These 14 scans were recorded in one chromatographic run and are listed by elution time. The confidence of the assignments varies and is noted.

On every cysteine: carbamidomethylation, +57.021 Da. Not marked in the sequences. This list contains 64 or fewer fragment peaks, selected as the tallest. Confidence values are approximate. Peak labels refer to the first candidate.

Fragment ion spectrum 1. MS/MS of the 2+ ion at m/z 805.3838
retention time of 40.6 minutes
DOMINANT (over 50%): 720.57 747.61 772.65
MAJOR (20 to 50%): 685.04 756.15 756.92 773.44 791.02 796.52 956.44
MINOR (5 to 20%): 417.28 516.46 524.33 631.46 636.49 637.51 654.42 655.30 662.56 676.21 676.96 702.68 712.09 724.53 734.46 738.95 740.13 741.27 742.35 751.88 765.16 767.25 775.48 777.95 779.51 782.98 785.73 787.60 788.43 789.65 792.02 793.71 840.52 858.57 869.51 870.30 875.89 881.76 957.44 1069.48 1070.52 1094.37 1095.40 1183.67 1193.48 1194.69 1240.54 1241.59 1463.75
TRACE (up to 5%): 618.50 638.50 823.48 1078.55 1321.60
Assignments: 417.28 y4; 516.46 y5 +V; 631.46 y6 +D; 702.68 y7 +A; 869.51 y8 +S[Phospho]; 956.44 y9 +S; 1069.48 y10 +L; 1183.67 y11 +N; 1240.54 y12 +G; 685.04 y13++ +Q; 720.57 y14++ +A; 654.42 b7; 1094.37 b11; 1193.48 b12 +V; 1321.60 b13 +Q; 1463.75 b15 +AA; 858.57 y9-H3PO4; 524.33 b6-NH3; 636.49 b7-H2O; 637.51 b7-NH3; 724.53 b8-NH3; 756.15 prec-H3PO4++; 796.52 prec-H2O++; 638.50 b7-NH3 M+1; 655.30 b7 M+1; 957.44 y9 M+1; 1070.52 y10 M+1; 1241.59 y12 M+1
Peptide call: AVAQGNLSS[Phospho]ADVQAAK
Est. probability: 80%
Runners-up: AVAQGNLS[Phospho]SADVQAAK (prob. 15%)
The peaks do not settle the modification site.
Organism: Mus musculus

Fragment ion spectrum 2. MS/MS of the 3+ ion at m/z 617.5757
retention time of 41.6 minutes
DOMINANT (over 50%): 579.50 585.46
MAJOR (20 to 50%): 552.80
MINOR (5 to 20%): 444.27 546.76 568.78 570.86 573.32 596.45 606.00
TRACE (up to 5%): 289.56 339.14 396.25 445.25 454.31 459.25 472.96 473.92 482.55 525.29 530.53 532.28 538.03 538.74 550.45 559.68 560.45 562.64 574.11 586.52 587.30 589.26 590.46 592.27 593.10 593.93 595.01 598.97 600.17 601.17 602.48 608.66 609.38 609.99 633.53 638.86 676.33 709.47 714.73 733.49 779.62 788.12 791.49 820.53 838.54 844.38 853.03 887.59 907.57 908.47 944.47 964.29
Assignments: no assignments
Peptide call: unknown

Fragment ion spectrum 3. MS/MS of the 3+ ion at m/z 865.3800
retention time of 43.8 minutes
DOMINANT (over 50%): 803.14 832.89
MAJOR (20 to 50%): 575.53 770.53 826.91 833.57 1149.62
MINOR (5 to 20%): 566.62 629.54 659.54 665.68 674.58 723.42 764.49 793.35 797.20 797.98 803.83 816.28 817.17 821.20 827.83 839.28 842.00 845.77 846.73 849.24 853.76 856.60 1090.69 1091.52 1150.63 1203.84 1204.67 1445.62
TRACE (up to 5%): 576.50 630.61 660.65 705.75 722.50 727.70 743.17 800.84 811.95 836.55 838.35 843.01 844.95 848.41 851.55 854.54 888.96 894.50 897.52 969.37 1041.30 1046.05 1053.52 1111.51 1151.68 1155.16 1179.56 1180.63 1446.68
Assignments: 793.35 y7; 894.50 y8 +T; 1149.62 y11 +PGT; 575.53 y11++; 659.54 y13++ +PA; 1090.69 y20++; 770.53 y21+++ +E; 1203.84 y22++ +P; 803.14 y22+++; 1445.62 b13; 1179.56 b11-H3PO4; 674.58 b13-H3PO4++; 832.89 prec-H3PO4+++; 1150.63 y11 M+1; 1180.63 b11-H3PO4 M+1; 1446.68 b13 M+1
Peptide call: TSPEPQRENAS[Phospho]PAPGTTAEEAMSR
Est. probability: 85%
Runners-up: n/a
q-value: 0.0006; Organism: Mus musculus

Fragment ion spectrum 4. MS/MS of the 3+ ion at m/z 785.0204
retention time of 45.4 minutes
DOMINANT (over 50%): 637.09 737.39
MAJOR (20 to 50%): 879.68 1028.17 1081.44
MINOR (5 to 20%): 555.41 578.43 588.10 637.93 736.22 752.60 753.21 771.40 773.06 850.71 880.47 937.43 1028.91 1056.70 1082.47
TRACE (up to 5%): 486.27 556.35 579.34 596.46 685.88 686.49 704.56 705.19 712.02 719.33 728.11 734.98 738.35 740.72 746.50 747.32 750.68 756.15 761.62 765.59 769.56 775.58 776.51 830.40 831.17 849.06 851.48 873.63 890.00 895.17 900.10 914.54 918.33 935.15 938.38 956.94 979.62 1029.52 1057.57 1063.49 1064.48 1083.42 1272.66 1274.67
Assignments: 555.41 y5; 1272.66 y11; 637.09 y11++; 879.68 y16++; 1028.17 y19++ +PAE; 737.39 y21+++ +PG; 596.46 b7; 1081.44 b12; 588.10 y11-H3PO4++; 578.43 b7-H2O; 1063.49 b12-H2O; 752.60 prec-H3PO4+++; 556.35 y5 M+1; 579.34 b7-H2O M+1; 1064.48 b12-H2O M+1; 1082.47 b12 M+1
Peptide call: SGPGPAEPGSEDPPLSRS[Phospho]PGPER
Est. probability: 85%
Runners-up: SGPGPAEPGSEDPPLS[Phospho]RSPGPER (prob. 5%)
The peaks do not settle the modification site.
Organism: Mus musculus

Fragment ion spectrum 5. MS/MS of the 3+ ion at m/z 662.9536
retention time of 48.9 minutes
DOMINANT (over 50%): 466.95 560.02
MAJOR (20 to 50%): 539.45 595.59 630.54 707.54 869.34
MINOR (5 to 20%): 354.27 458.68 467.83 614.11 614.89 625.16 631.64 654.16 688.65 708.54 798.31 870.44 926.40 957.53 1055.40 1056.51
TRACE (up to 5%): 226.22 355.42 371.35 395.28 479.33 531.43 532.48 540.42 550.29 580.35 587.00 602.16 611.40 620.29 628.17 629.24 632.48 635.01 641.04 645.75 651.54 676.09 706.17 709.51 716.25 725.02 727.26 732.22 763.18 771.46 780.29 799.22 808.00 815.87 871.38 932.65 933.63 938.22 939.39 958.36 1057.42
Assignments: 371.35 y3 +PVR; 539.45 y5 +PA; 707.54 y7 +PA; 932.65 y9 +PQ; 466.95 y9++; 531.43 y10++ +E; 560.02 y11++ +G; 595.59 y12++ +A; 688.65 y14++ +DA; 727.26 b6; 798.31 b7 +A; 869.34 b8 +A; 926.40 b9 +G; 1055.40 b10 +E; 780.29 b7-H2O; 771.46 b8-H3PO4; 957.53 b10-H3PO4; 479.33 b10-H3PO4++; 354.27 y3-NH3 or y7++; 630.54 prec-H3PO4+++; 540.42 y5 M+1; 708.54 y7 M+1; 799.22 b7 M+1; 870.44 b8 M+1; 958.36 b10-H3PO4 M+1; 1056.51 b10 M+1
Peptide call: [Acetyl]-ADES[Phospho]SDAAGEPQPAPAPVR
Est. probability: 85%
Runners-up: [Acetyl]-ADESS[Phospho]DAAGEPQPAPAPVR (prob. 15%)
The peaks do not settle the modification site.
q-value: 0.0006; Organism: Mus musculus

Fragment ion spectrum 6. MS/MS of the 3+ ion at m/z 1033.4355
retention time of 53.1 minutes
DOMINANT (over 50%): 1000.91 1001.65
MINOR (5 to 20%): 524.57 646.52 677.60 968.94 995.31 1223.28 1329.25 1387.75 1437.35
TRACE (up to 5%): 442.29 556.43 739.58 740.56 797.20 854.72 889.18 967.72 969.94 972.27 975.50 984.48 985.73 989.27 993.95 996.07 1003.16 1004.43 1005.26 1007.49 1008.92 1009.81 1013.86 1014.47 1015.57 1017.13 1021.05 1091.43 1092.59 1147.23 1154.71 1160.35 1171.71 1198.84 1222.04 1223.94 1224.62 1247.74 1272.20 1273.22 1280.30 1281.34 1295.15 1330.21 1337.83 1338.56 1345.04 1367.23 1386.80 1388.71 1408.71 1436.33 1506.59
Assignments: no assignments
Peptide call: no reliable match

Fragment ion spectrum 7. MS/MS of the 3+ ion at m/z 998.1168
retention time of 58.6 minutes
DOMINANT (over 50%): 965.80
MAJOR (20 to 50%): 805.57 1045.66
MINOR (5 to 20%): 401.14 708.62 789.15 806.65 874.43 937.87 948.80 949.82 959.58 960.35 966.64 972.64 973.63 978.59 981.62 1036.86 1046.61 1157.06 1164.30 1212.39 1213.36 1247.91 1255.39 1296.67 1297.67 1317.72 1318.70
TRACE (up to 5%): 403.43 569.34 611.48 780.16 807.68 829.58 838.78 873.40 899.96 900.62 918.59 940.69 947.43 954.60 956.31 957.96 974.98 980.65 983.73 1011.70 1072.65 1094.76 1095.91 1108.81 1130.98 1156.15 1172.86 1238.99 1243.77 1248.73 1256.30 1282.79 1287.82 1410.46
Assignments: 611.48 y5; 708.62 y6 +P; 805.57 y7 +P; 972.64 y8 +S[Phospho]; 1317.72 y11 +SEE; 1164.30 y21++; 569.34 b6; 947.43 b10; 954.60 y8-H2O; 1045.66 b21-H3PO4++; 1247.91 b25-H3PO4++; 965.80 prec-H3PO4+++; 806.65 y7 M+1
Peptide call: [Gln->pyro-Glu]-QEVAGTPHSGAEKDADVSEES[Phospho]PPPLPER
Est. probability: 80%
Runners-up: [Gln->pyro-Glu]-QEVAGTPHSGAEKDADVS[Phospho]EESPPPLPER (prob. 5%)
The peaks do not settle the modification site.
Organism: Mus musculus

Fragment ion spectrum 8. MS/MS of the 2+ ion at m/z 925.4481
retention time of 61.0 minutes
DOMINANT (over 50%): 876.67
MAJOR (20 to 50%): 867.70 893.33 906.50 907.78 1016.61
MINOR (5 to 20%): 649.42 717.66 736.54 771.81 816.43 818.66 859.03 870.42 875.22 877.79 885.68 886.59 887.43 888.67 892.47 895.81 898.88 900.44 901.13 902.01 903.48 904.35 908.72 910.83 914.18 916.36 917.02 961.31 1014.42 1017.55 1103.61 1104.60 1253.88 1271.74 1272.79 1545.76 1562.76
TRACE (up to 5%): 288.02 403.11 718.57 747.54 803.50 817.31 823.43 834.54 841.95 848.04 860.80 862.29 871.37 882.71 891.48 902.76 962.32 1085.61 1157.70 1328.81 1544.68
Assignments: 403.11 y3 +DIR; 818.66 y8; 1016.61 y10 +PT; 1103.61 y11 +S; 1271.74 y13 +PA; 1328.81 y14 +G; 747.54 b8; 834.54 b9 +S; 1562.76 b17; 1085.61 y11-H2O; 1157.70 y12-NH3; 771.81 y17-H3PO4++; 649.42 b8-H3PO4; 736.54 b9-H3PO4; 816.43 b9-H2O; 1014.42 b11-H2O; 1544.68 b17-H2O; 903.48 a10; 876.67 prec-H3PO4++; 916.36 prec-H2O++; 817.31 b9-H2O M+1; 1017.55 y10 M+1; 1104.60 y11 M+1; 1272.79 y13 M+1
Peptide call: LPSGS[Phospho]GPASPTTGSAVDIR
Est. probability: 55%
Runners-up: LPS[Phospho]GSGPASPTTGSAVDIR (prob. 35%)
The peaks do not settle the modification site.
Organism: Mus musculus

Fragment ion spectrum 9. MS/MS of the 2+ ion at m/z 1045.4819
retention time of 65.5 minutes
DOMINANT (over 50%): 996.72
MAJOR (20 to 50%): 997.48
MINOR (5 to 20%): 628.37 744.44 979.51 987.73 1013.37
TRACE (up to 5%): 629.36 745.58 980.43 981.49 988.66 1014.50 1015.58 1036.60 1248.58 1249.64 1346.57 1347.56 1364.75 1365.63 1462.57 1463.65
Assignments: 744.44 y7; 1013.37 y10 +PGD; 1462.57 y14; 628.37 b5; 1346.57 b12; 1364.75 y14-H3PO4; 979.51 b9-H3PO4; 1248.58 b12-H3PO4; 996.72 prec-H3PO4++; 629.36 b5 M+1; 745.58 y7 M+1; 980.43 b9-H3PO4 M+1; 1014.50 y10 M+1; 1249.64 b12-H3PO4 M+1; 1463.65 y14 M+1
Peptide call: GWLRDPNAS[Phospho]PGDAGEQAIR
Est. probability: 60%
Runners-up: n/a

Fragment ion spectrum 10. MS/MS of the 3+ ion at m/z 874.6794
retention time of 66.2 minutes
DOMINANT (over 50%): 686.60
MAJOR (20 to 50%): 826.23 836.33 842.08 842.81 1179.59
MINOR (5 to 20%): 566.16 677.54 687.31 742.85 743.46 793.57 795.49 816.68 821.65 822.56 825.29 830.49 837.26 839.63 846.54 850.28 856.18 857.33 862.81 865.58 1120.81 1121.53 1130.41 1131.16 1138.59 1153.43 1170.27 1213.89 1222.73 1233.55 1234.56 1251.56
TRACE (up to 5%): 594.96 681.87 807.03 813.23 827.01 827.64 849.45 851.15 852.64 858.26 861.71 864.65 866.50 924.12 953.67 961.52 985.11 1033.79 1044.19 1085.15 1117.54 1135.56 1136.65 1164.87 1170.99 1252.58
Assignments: 686.60 y13++; 742.85 y14++ +L; 793.57 y15++ +T; 1138.59 b10; 1251.56 b11 +L; 1222.73 b23++; 1233.55 b11-H2O; 1120.81 b21-H2O++; 1170.27 b22-H2O++; 1130.41 y10 or b22-H3PO4++; 842.08 prec-H3PO4+++; 1252.58 b11 M+1
Peptide call: TLSQS[Phospho]SES[Phospho]GTLPSGPPGHTM[Oxidation]EVSC
Est. probability: 20%
Runners-up: TLS[Phospho]QSSES[Phospho]GTLPSGPPGHTM[Oxidation]EVSC (prob. 15%); TLSQSS[Phospho]ES[Phospho]GTLPSGPPGHTM[Oxidation]EVSC (prob. 10%); TLSQS[Phospho]S[Phospho]ESGTLPSGPPGHTM[Oxidation]EVSC (prob. 10%)
The peaks do not settle the modification site.

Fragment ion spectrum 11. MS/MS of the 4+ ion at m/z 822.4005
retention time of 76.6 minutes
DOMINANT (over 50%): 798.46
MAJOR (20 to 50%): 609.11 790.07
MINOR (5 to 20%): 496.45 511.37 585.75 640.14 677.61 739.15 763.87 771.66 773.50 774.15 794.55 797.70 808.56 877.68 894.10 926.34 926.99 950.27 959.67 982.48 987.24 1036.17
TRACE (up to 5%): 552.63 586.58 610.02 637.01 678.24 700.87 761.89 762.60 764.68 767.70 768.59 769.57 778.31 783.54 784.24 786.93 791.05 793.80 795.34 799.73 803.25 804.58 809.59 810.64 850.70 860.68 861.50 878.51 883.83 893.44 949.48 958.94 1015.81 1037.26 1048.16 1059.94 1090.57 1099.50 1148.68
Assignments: 511.37 y5; 808.56 y8 +PAE; 1036.17 y18++; 609.11 b12++; 771.66 b21+++; 926.34 b25+++; 794.55 b22-H3PO4+++; 640.14 b18+++ or y6; 987.24 y18-H3PO4++ or y17++; 809.59 y8 M+1
Peptide call: RRGPARPSLPGAPPDEVYLS[Phospho]DS[Phospho]PAEPAPVK
Est. probability: 95%
Runners-up: n/a
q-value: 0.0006; Organism: Mus musculus

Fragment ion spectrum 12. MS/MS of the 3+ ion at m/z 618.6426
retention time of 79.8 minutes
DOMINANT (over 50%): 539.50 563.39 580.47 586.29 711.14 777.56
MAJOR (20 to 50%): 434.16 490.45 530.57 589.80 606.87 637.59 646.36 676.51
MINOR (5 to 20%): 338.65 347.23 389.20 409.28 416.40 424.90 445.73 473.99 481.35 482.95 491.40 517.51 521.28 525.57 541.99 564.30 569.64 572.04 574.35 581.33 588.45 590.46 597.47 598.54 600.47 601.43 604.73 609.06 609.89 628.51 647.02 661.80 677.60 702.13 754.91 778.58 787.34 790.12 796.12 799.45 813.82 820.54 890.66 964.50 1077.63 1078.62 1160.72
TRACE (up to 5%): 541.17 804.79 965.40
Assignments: 347.23 y3 +TAR; 563.39 y5 +ES; 676.51 y6 +I; 777.56 y7 +T; 389.20 y7++; 890.66 y8 +I; 445.73 y8++; 409.28 b7++; 964.50 b8 +F; 482.95 b8++; 1077.63 b9 +I; 539.50 b9++; 589.80 b10++ +T; 646.36 b11++ +I; 711.14 b12++ +E; 416.40 y4-H2O; 790.12 y14-H2O++; 521.28 b5-H3PO4; 601.43 b5-H2O; 473.99 b8-H2O++; 490.45 b9-H3PO4++; 530.57 b9-H2O++; 1160.72 b10-H2O; 541.17 b10-H3PO4++; 597.47 b11-H3PO4++; 637.59 b11-H2O++; 661.80 b12-H3PO4++; 796.12 b14-H2O++; 434.16 y4 or b8-H3PO4++; 702.13 y12++ or b12-H2O++; 586.29 prec-H3PO4+++; 564.30 y5 M+1; 677.60 y6 M+1; 778.58 y7 M+1; 965.40 b8 M+1; 1078.62 b9 M+1
Peptide call: TRPPS[Phospho]PTFITIESTAR
Est. probability: 90%
Runners-up: n/a
Organism: Mus musculus

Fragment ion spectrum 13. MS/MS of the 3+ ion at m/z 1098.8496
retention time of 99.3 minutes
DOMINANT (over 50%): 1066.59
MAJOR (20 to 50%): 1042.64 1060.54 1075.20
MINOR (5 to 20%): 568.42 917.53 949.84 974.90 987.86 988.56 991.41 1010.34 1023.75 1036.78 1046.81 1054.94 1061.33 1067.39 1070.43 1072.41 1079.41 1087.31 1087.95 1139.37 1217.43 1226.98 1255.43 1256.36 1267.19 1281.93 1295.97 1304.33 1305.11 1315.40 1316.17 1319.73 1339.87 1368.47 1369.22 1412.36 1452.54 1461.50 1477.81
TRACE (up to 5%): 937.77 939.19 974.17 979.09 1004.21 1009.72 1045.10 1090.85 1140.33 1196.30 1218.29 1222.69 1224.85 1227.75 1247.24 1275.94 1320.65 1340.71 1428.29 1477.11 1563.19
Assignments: 568.42 y5; 991.41 y8 +QQS[Phospho]; 987.86 y17++; 1045.10 y18++ +D; 1139.37 y20++ +ST; 1304.33 y23++ +GCL; 1339.87 y24++ +A; 1368.47 y25++ +G; 1042.64 y29+++; 1079.41 b22++; 1461.50 b16-H2O; 1315.40 b26-H3PO4++; 1066.59 prec-H3PO4+++
Peptide call: GIGFGQGAGCLSTDTGEHLGLQFQQS[Phospho]PKPAR
Est. probability: 95%
Runners-up: n/a
Organism: Mus musculus

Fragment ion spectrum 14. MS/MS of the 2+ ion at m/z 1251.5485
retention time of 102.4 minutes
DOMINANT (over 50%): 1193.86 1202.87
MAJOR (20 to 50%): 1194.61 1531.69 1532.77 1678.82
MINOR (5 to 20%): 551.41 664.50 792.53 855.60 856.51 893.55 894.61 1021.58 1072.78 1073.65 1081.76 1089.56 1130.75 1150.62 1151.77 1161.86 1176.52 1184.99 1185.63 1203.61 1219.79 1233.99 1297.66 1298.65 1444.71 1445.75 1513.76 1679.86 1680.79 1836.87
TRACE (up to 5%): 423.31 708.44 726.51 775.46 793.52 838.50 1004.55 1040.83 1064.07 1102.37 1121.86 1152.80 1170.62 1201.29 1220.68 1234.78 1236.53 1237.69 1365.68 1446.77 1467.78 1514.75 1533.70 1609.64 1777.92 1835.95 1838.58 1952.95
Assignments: 423.31 y3 +EFK; 551.41 y4 +Q; 664.50 y5 +I; 792.53 y6 +Q; 893.55 y7 +T; 1021.58 y8 +Q; 1150.62 y9 +E; 1297.66 y10 +F; 1444.71 y11 +M[Oxidation]; 1531.69 y12 +S; 1678.82 y13 +F; 1777.92 y14 +V; 1130.75 y19++; 1609.64 b14; 775.46 y6-NH3; 1004.55 y8-NH3; 1513.76 y12-H2O; 1081.76 y19-H3PO4++; 726.51 b8-H3PO4; 1202.87 prec-H3PO4++; 793.52 y6 M+1; 894.61 y7 M+1; 1151.77 y9 M+1; 1298.65 y10 M+1; 1445.75 y11 M+1; 1532.77 y12 M+1; 1679.86 y13 M+1
Peptide call: IEGGS[Phospho]SNVFSM[Oxidation]FEQTQIQEFK
Est. probability: 50%
Runners-up: IEGGSS[Phospho]NVFSM[Oxidation]FEQTQIQEFK (prob. 45%)
The peaks do not settle the modification site.

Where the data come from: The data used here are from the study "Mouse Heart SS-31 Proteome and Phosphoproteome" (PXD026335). Sample source (organism): Mus musculus. The study asks how aging changes the heart proteome and phosphoproteome in mice, and whether the mitochondria-targeted peptide elamipretide (SS-31) reverses these changes. Hearts from young mice, old mice, and old mice treated with elamipretide for 8 weeks were analysed by label-free shotgun proteomics. Recorded for this sample: material: heart; extract: phosphopeptide enrichment (Fe-IMAC); method: LTQ Orbitrap Velos, CID ion trap MS/MS. The proteins underwent trypsin digestion. Tandem mass spectra were obtained by CID. Expect fragment mass errors of up to 0.5 m/z.